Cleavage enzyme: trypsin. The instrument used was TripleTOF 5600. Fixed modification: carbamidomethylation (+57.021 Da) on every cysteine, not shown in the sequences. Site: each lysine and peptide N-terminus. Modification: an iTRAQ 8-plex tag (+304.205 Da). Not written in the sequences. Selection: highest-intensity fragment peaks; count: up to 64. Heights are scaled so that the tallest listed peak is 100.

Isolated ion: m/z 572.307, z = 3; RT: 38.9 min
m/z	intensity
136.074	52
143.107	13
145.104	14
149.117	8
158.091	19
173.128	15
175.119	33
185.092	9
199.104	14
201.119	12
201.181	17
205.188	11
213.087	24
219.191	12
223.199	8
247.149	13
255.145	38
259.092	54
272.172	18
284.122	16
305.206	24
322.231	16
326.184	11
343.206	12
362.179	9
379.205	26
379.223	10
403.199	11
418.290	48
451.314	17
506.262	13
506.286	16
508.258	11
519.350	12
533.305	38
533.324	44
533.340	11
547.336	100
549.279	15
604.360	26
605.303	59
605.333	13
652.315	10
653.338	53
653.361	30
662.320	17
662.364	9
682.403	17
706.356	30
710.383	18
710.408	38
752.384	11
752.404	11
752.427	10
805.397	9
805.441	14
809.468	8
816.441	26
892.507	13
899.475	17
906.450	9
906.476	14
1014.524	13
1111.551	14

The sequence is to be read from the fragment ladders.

Precursor m/z 572.307 at 3+ works out to 1713.899 Da neutral mass.

Series: y; read from: C-terminus; start: water plus a proton (19.018):
y1 175.119: +156.101 = R
y3 379.205: +204.086 = a gap (could be F + G, in either order)
y4 508.258: +129.053 = E
y5 605.303: +97.045 = P
y6 706.356: +101.053 = T
y8 906.476: +200.120 = a gap (could be L/I + S, or T + V, in either order)
Spacing between the final y ion and MH+: 808.43 = an unresolved gap

b series from the N-terminal end, starting value H+ (1.007):
b1 418.290: +417.283 = L/I with the terminal +304.21
b2 547.336: +129.046 = E
b3 710.408: +163.072 = Y
b4 809.468: +99.060 = V

These singly charged ions give only part of the sequence: LEYV[gap 200.120]TPE[gap 204.086]R. Any L could be I.

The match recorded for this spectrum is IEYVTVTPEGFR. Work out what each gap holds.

TV weighs 200.116, for the gap of 200.120.
GF weighs 204.090, for the gap of 204.086.
Whole peptide: calculated 1713.924 Da, measured 1713.899.

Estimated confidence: confident
Fragment annotation: {"imm(Y)": 136.074, "y1-NH3": 158.091, "y1": 175.119, "int(PEG)": 284.122, "y3-NH3": 362.179, "y3": 379.205, "b1": 418.290, "y4": 508.258, "a2": 519.350, "b2": 547.336, "y5": 605.303, "a3": 682.403, "y6": 706.356, "b3": 710.408, "b4": 809.468, "b5-H2O": 892.507, "y8": 906.476}